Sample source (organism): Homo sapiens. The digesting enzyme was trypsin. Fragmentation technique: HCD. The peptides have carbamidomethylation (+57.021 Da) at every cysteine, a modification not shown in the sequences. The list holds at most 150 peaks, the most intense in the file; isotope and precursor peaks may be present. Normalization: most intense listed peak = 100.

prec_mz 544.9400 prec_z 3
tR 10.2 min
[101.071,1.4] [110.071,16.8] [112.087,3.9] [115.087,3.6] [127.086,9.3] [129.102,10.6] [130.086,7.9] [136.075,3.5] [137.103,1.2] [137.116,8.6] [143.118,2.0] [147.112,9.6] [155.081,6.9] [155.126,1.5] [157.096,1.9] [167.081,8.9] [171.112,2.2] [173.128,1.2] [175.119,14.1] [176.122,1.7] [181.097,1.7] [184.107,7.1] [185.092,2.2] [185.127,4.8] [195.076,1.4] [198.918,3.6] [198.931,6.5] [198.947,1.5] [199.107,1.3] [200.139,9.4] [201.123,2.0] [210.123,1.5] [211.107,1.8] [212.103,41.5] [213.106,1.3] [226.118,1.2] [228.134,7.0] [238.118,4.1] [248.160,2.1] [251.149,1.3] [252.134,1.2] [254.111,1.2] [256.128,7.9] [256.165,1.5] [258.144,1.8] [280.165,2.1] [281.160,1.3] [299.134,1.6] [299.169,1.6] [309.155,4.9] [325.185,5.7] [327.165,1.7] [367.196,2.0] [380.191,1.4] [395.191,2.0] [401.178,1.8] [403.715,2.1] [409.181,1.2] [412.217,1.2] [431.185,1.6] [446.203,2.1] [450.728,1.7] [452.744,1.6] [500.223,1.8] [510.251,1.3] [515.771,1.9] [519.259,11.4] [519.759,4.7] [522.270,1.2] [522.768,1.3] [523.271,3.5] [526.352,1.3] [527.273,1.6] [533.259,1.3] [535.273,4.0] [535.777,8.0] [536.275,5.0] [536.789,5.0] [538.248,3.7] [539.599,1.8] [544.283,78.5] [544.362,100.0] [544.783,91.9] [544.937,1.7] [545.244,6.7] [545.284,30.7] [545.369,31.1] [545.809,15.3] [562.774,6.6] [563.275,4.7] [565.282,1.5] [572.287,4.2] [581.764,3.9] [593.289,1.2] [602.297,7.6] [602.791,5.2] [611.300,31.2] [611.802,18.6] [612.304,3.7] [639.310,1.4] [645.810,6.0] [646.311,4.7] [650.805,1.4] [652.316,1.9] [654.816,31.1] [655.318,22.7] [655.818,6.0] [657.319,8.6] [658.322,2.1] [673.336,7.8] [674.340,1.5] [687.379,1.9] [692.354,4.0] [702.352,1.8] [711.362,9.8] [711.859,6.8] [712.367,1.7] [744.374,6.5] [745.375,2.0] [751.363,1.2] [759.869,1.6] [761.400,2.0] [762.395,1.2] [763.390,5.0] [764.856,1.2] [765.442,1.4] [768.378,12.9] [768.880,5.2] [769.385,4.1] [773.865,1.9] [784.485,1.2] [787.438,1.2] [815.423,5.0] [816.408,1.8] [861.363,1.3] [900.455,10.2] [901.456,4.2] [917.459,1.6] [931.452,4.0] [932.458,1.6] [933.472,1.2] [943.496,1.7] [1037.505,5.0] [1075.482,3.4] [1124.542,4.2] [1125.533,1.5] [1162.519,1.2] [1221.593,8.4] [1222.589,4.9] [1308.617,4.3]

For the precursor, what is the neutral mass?
By the relation M = (m/z − 1.00728) × 3, M is 1631.798 Da.

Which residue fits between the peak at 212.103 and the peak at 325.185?
The two peaks differ by 113.082; this matches leucine or isoleucine (L/I), residue mass 113.084.

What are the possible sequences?
PNISPSHSRPPGGSDK
P(correct): 99%
Other candidates: none in contention

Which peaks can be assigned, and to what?
y1: 147.11
y7: 657.32
y9: 900.46
y9²⁺: 450.73
y10: 1037.51
y10²⁺: 519.26
y11: 1124.54
y11²⁺: 562.77
y12: 1221.59
y12²⁺: 611.30
y13: 1308.62
y13²⁺: 654.82
y14²⁺: 711.36
y15²⁺: 768.38
b2: 212.10
b3: 325.19
b4: 412.22
y1-H2O: 129.10
y1-NH3: 130.09
y7-H2O: 639.31
y10-H2O²⁺: 510.25
y12-H2O²⁺: 602.30
y12-NH3²⁺: 602.79
y13-H2O²⁺: 645.81
y14-H2O²⁺: 702.35
y15-NH3²⁺: 759.87
b2-NH3: 195.08
b4-NH3: 395.19
a2: 184.11
precursor³⁺: 544.94
int(PG-CO): 127.09
int(PG): 155.08
int(SP-CO): 157.10
int(SP-H2O): 167.08
int(IS-CO): 173.13
int(SP): 185.09
int(NI-CO): 200.14
int(IS): 201.12
int(NI): 228.13
int(PPG): 252.13
int(PGGS): 299.13
int(PPGG): 309.16
int(SPSH): 409.18
int(PSHSR): 565.28
imm(H): 110.07
imm(R-NH3): 112.09
b2+i: 213.11
y10²⁺+i: 519.76
y11²⁺+i: 563.28
y12²⁺+i: 611.80
y12²⁺+2i: 612.30
y13-H2O²⁺+i: 646.31
y13²⁺+i: 655.32
y13²⁺+2i: 655.82
y7+i: 658.32
y14²⁺+i: 711.86
y14²⁺+2i: 712.37
y15²⁺+i: 768.88
y15²⁺+2i: 769.39
y9+i: 901.46
y12+i: 1222.59

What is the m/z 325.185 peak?
Identity of m/z 325.185: b3 - the first 3 residues (PNI), charge 1+.

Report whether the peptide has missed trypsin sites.
The peptide contains none.

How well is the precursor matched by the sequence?
By calculation the m/z is 544.9411, which means an error of -2.1 ppm.

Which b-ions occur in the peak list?
b2, b3 and b4.